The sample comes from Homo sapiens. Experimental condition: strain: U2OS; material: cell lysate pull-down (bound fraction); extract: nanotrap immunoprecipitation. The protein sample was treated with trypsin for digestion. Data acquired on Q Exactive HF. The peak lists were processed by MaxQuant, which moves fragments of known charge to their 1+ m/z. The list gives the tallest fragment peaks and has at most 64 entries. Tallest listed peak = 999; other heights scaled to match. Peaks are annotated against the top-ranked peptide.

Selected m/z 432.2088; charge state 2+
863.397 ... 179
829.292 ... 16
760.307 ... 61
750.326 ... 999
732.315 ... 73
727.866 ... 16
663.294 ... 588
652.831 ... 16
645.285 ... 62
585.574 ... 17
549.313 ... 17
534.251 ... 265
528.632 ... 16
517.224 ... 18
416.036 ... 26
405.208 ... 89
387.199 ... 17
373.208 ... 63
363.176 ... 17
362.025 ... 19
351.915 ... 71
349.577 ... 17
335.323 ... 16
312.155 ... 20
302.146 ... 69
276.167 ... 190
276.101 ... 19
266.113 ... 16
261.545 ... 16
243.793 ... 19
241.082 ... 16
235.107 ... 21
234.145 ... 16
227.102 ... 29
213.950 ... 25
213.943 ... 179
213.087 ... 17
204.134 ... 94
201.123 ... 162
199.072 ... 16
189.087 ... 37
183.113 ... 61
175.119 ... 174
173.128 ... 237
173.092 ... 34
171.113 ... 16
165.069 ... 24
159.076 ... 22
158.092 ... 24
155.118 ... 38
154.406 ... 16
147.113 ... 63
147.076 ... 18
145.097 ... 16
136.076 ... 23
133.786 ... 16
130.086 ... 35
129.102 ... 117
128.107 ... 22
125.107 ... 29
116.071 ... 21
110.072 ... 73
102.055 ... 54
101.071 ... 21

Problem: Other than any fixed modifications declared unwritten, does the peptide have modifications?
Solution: No, there is none to report.

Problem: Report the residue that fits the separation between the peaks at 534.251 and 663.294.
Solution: The gap is 129.043, which matches glutamate (E), residue mass 129.043.

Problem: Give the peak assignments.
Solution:
immonium E	102.055
y1-NH3	158.092
a2	173.128
y1	175.119
b2-H2O	183.113
b2	201.123
y2	276.167
b3-H2O	312.155
y3-H2O	387.199
y3	405.208
y4-NH3	517.224
y4	534.251
y5-H2O	645.285
y5	663.294
y6-H2O	732.315
y6	750.326

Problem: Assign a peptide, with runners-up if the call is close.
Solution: {"LSEEETR": "99%"}

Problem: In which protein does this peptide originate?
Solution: Maternal embryonic leucine zipper kinase (MELK, Q14680), residues 104 to 110.

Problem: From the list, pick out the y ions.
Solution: y1, y2, y3, y4, y5 and y6.

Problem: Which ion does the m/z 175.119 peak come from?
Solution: The identity of the m/z 175.119 peak is y1: the last residue (R), charge 1+.